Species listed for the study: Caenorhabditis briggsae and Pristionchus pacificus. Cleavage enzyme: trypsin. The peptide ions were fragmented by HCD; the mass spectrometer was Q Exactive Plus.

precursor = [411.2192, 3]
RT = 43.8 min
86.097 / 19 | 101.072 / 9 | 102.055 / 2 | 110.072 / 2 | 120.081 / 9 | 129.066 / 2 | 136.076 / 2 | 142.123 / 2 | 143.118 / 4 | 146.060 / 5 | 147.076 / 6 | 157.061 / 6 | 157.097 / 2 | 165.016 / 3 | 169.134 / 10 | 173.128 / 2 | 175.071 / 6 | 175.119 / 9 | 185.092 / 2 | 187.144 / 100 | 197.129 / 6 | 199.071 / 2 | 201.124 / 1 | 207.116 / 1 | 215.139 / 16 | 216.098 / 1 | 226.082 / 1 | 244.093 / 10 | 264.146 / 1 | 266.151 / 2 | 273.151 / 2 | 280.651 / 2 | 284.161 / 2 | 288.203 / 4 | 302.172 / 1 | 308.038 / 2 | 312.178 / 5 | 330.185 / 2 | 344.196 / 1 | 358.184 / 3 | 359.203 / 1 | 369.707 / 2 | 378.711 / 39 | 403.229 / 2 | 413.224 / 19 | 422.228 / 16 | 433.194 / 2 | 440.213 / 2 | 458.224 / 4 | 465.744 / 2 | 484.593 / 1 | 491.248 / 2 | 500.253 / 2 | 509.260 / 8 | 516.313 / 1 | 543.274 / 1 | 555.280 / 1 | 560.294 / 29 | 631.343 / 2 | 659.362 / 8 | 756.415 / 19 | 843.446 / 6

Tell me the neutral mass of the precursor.
1230.636 Da, where the mass equals 3 times (m/z − 1.00728).

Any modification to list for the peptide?
None to report.

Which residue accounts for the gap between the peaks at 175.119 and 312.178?
The gap equals 137.059 and corresponds to histidine (H), which has a residue mass of 137.059.

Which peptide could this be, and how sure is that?
TLSSSPVFTHR (99%)

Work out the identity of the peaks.
a2 = 187.144, y6²⁺ = 378.711, y4 = 560.294, y3 = 413.224, y6 = 756.415, Imm-L/I = 86.097, b2 = 215.139, y7²⁺ = 422.228, Imm-F = 120.081, y1 = 175.119, y9²⁺ = 509.260, y5 = 659.362, b2-H2O = 197.129, y7 = 843.446, SS-CO internal = 147.076, SS internal = 175.071, SS-H2O internal = 157.061, y2 = 312.178, b5-H2O = 458.224, b3-H2O = 284.161, SP internal = 185.092, y9-H2O²⁺ = 500.253, y4²⁺ = 280.651, SP-CO internal = 157.097, Imm-H = 110.072, y8²⁺ = 465.744, y6-H2O²⁺ = 369.707, y5²⁺ = 330.185, LS-CO internal = 173.128, LS internal = 201.124, b3 = 302.172, y3²⁺ = 207.116, PVF internal = 344.196, b6-H2O = 555.280

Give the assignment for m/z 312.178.
The peak at m/z 312.178 belongs to y2, i.e. the last 2 residues (HR), charge 1+.